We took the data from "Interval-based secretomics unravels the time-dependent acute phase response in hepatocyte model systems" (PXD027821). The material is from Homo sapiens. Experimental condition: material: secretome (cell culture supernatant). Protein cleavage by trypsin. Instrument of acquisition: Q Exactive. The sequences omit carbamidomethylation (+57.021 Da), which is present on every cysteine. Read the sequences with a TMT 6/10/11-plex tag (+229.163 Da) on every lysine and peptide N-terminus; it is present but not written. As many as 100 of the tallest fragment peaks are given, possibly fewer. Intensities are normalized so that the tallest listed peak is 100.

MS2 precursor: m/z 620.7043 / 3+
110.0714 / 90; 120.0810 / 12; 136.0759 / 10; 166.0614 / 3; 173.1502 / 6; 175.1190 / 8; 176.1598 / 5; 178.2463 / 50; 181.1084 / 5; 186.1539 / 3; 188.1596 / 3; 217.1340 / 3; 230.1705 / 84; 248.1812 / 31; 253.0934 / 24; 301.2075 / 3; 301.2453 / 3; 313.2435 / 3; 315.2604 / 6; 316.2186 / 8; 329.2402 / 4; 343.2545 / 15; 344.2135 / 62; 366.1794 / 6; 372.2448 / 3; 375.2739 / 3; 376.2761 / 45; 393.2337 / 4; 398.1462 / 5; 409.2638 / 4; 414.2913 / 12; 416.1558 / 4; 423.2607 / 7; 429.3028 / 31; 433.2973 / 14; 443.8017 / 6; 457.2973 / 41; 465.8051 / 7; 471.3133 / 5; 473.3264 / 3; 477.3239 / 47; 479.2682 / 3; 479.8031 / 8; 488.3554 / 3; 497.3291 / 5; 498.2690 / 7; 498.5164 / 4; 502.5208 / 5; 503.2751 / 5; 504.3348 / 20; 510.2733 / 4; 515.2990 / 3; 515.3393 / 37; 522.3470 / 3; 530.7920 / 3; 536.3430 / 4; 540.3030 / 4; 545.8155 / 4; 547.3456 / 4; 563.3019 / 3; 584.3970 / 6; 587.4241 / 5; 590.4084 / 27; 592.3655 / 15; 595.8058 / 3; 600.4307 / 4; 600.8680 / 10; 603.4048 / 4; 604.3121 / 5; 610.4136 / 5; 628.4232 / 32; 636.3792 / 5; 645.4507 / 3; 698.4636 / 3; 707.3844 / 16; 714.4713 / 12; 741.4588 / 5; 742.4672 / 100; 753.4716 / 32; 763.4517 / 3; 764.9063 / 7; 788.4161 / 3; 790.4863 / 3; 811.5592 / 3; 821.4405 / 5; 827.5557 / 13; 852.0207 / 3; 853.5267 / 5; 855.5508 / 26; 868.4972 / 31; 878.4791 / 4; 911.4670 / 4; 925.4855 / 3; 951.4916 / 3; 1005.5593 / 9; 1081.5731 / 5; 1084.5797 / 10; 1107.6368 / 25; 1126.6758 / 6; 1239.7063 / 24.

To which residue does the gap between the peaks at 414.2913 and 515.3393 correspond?
The interval measures 101.0480 and matches threonine (T), residue mass 101.0477.

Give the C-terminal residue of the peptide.
K (lysine).

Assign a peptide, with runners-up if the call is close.
LATLNIHDYLTK
Match probability: 99%
Next best: none in contention

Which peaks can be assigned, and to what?
y(1) (376.2761); y(2) (477.3239); y(3) (590.4084); y(4) (753.4716); y(5) (868.4972); y(6) (1005.5593); b(1) (343.2545); b(2) (414.2913); b(3) (515.3393); b(4) (628.4232); b(5) (742.4672); b(6) (855.5508); b(8) (1107.6368); b(3)-H2O (497.3291); b(4)-H2O (610.4136); a(1) (315.2604); a(4) (600.4307); a(5) (714.4713); a(6) (827.5557); int(HD) (253.0934); int(IHD) (366.1794); int(HDY) (416.1558); immonium H (110.0714); immonium Y (136.0759); tag ion (230.1705)